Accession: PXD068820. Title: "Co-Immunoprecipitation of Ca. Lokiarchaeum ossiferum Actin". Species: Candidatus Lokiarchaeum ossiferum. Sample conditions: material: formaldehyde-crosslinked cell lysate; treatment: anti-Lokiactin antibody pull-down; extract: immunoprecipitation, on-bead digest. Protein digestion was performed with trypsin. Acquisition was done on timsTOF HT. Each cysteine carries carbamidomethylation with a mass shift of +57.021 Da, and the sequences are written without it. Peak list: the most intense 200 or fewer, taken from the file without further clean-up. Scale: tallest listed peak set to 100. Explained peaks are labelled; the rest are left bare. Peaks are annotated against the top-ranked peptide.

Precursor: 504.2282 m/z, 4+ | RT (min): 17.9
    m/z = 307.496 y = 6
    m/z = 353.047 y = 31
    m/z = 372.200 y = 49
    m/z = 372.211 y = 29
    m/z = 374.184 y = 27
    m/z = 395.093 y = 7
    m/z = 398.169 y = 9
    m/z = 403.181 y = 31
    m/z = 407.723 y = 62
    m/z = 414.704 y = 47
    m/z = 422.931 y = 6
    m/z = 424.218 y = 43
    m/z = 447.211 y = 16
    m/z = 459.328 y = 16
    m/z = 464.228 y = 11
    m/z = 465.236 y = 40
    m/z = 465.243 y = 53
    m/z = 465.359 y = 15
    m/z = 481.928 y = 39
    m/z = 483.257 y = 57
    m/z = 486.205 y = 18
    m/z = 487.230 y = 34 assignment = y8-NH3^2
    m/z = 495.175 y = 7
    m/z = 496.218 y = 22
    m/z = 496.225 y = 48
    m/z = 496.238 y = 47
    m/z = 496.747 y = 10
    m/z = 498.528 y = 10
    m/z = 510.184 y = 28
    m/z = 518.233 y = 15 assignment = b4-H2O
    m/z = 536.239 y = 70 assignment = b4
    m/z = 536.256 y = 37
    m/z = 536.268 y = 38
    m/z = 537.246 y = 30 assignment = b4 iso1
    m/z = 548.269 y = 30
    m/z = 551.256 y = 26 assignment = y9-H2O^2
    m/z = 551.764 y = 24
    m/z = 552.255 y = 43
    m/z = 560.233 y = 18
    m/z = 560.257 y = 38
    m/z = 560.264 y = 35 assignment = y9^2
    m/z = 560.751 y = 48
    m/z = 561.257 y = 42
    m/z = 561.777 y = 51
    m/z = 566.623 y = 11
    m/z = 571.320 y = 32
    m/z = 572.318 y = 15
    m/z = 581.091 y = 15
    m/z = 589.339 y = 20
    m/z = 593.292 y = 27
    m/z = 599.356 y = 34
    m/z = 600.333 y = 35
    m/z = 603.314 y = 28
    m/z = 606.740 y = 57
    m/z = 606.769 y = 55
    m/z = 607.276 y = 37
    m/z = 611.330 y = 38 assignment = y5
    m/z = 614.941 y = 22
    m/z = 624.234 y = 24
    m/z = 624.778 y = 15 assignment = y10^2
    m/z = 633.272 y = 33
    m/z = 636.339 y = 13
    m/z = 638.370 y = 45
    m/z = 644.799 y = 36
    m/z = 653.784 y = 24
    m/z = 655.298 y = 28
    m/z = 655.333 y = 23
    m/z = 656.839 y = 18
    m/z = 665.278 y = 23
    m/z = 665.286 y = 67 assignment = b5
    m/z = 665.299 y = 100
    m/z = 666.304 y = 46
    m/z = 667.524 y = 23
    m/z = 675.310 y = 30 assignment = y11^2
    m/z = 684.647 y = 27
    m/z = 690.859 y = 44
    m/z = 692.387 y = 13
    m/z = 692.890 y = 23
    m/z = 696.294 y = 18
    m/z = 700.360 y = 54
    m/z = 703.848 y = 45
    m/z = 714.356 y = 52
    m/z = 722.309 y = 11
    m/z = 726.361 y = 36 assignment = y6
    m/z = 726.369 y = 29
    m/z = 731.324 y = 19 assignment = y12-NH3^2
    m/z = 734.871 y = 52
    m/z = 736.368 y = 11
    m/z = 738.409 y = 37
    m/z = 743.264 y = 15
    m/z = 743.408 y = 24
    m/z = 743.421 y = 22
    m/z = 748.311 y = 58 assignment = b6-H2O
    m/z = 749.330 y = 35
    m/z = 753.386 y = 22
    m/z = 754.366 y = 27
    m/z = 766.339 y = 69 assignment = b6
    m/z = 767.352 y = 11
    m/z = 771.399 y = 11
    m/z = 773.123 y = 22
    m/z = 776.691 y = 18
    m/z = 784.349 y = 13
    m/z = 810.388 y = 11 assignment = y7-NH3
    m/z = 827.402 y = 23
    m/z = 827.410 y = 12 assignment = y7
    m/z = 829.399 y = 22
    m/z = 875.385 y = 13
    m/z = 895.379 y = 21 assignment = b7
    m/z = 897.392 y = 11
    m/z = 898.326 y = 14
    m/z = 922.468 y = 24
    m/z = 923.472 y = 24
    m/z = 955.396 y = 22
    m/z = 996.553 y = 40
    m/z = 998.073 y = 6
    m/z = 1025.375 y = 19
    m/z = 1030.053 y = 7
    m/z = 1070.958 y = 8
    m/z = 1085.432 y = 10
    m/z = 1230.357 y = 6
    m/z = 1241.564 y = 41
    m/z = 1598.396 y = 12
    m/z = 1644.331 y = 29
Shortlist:
* DRTYETEEYTDHRGNK (prob. 90%)
Molecular formula: C83H124N26O33; Theoretical neutral mass: 2012.8824 Da; Precursor mass error: +0.6 ppm; Explained intensity: 17%; Bonds covered: 7 of 15; Source protein: SDR family oxidoreductase (NEF87_002424, A0ABY6HUL1); Observed mass: 2012.884 Da